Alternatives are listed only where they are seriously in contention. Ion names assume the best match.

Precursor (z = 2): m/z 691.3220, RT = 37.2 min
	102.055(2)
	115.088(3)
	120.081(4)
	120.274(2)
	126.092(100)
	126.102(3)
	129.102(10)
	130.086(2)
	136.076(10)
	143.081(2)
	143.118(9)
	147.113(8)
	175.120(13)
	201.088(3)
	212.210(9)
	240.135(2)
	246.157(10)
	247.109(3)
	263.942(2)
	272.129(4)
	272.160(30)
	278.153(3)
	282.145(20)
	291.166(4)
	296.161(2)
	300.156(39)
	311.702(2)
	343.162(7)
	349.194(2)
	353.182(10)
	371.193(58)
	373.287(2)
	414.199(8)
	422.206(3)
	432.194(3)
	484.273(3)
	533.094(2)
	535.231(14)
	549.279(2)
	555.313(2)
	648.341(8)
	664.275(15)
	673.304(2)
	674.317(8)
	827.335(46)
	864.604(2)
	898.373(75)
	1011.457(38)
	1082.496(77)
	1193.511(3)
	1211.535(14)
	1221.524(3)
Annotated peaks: 102.055: E immonium, 126.092: K(ac)-NH3 immonium, 136.076: Y immonium, 143.118: a1, 175.120: y1, 201.088: internal-EA, 246.157: y2, 272.160: a2, 282.145: b2-H2O, 300.156: b2, 353.182: b3-H2O, 371.193: b3, 484.273: b4, 535.231: y4, 555.313: b5, 664.275: y5, 827.335: y6, 898.373: y7, 1011.457: y8, 1082.496: y9, 1211.535: y10
Candidate sequences:
#1 K[+42.0106]EALAYEC[+57.0215]EAR (confidence 0.75)
#2 [+42.0106]-KEALAYEC[+57.0215]EAR (confidence 0.15)

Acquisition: Sample source (organism): Clostridioides difficile 630. Experimental condition: strain: 630; material: spores; extract: total spore proteins, urea 8 M. Digest: trypsin. The fragmentation method was HCD, and the measurements were made on Q Exactive HF.